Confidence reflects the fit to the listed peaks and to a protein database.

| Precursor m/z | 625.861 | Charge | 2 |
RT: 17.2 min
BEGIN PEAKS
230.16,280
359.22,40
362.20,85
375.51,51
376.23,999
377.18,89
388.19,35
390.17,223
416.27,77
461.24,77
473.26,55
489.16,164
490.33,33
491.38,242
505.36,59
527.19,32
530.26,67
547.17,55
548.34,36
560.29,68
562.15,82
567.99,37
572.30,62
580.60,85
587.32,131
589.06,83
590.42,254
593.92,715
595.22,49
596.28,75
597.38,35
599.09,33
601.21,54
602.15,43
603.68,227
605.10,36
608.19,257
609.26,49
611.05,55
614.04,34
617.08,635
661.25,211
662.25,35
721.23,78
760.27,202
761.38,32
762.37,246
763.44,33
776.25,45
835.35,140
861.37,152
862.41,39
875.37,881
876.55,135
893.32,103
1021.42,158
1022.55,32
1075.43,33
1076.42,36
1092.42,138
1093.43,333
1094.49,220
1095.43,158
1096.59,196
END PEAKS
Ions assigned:
376.23  y1 +K[TMT6plex]
491.38  y2 +D
762.37  y5 +TAV
861.37  y6 +V
390.17  b1 +[TMT6plex]-C[Carbamidomethyl]
489.16  b2 +V
760.27  b5 +TAV
875.37  b6 +D
359.22  y1-17
473.26  y2-18
362.20  a1
461.24  a2
562.15  a3
590.42  y3 or b3
661.25  y4 or b4
617.08  precursor-18(2+)
377.18  y1 iso1
490.33  b2 iso1
761.38  b5 iso1
763.44  y5 iso1
862.41  y6 iso1
876.55  b6 iso1
Peptide: [TMT6plex]-C[Carbamidomethyl]VTAVDK[TMT6plex]
Conf.: confident
Close rivals: none in contention
PTMs: a TMT 6/10/11-plex tag on the N-terminus, carbamidomethylation on C1 and a TMT 6/10/11-plex tag on K7
Calculated monoisotopic mass: 1249.7106 Da
Backbone bonds with an ion: 4 of 6
Observed mass: 1249.707 Da
Residues the ladder does not order: T3-V5

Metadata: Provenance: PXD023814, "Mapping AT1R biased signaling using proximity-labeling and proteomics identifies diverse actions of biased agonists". The sample under study is from Homo sapiens. Conditions of this sample: material: cells (streptavidin-enriched proximity-labeled proteins); genotype: doxycycline-inducible AT1R-APEX overexpression; extract: biotin-streptavidin enrichment; method: TMT multiplexed labeling, Orbitrap. The protease here was trypsin. Fragmentation technique: CID. Low-resolution MS/MS; allow 0.5 m/z on fragment masses.